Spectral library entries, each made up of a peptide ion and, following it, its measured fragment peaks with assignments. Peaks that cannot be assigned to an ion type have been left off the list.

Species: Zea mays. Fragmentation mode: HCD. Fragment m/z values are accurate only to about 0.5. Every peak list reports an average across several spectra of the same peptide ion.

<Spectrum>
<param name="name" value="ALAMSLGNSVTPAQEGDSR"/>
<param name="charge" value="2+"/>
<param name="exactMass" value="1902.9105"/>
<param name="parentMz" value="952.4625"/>
<mz>157.11 175.15 185.12 244.16 256.13 262.16 434.29 456.34 474.31 563.30 616.45 626.33 691.49 741.50 758.55 762.52 842.47 859.50 860.55 942.38 960.49 961.52 1059.60 1060.62 1146.57 1147.66 1260.67 1261.72 1300.66 1317.71 1318.70 1430.75 1431.86 1517.82 1518.86</mz>
<relInt>8 12 19 6 27 46 13 7 8 9 6 7 9 5 5 6 8 100 31 8 71 22 27 7 25 9 22 11 16 64 25 15 8 15 8</relInt>
<ann>"a2 or y1-H2O" "y1" "b2" "y2-H2O" "b3" "y2" "y4" "b5-H2O" "b5" "y5" "a7" "b7-H2O" "y6" "b8-NH3" "b8" "y7" "y8-NH3" "y8" "y8 iso1" "y9-H2O" "y9" "y9 iso1" "y10" "y10 iso1" "y11" "y11 iso1" "y12" "y12 iso1" "y13-NH3" "y13" "y13 iso1" "y14" "y14 iso1" "y15" "y15 iso1"</ann>
</Spectrum>
Certainty: very strong